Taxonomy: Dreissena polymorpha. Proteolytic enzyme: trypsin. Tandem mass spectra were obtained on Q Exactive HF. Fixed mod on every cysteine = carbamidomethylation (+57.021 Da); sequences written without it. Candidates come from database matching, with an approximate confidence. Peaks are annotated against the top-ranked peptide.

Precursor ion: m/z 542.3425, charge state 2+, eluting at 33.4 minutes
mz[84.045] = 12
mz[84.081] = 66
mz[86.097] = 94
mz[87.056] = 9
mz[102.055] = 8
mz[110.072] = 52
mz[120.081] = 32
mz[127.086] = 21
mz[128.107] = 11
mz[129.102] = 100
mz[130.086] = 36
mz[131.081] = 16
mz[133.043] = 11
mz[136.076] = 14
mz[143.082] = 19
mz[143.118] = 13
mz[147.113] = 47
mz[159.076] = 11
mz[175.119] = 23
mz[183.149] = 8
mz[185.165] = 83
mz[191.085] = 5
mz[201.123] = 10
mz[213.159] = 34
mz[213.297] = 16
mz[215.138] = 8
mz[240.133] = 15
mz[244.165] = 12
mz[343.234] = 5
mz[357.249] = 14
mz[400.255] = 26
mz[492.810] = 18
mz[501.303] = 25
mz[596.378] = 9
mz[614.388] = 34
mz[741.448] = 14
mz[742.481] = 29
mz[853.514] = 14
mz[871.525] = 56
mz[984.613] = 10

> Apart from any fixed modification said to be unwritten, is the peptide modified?
No reportable modification.

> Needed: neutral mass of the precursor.
The expression (m/z − 1.00728) × 2 evaluates to 1082.670 Da.

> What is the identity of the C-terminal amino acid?
Lysine, i.e. K.

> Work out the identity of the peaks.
{"147.113": "y1", "343.234": "y3", "400.255": "y4", "501.303": "y5", "614.388": "y6", "742.481": "y7", "871.525": "y8", "984.613": "y9", "492.810": "y9++", "213.159": "b2", "741.448": "b7", "129.102": "y1-H2O", "130.086": "y1-NH3", "596.378": "y6-H2O", "853.514": "y8-H2O", "185.165": "a2", "131.081": "TG-CO internal", "159.076": "TG internal", "215.138": "LT internal", "84.045": "imm. E-H2O", "84.081": "imm. K-NH3", "86.097": "imm. L/I", "102.055": "imm. E"}

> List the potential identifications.
1. VLEKLTGPVK (prob. 0.99)

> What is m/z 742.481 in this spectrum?
That's y7 at m/z 742.481, in other words the last 7 residues (KLTGPVK), charge 1+.

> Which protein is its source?
Actin-related protein 2 (DPMN_071390, A0A9D3Z2V3), residues 385 to 394.

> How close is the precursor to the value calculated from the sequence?
Theoretical m/z 542.3422; mass error +0.5 ppm.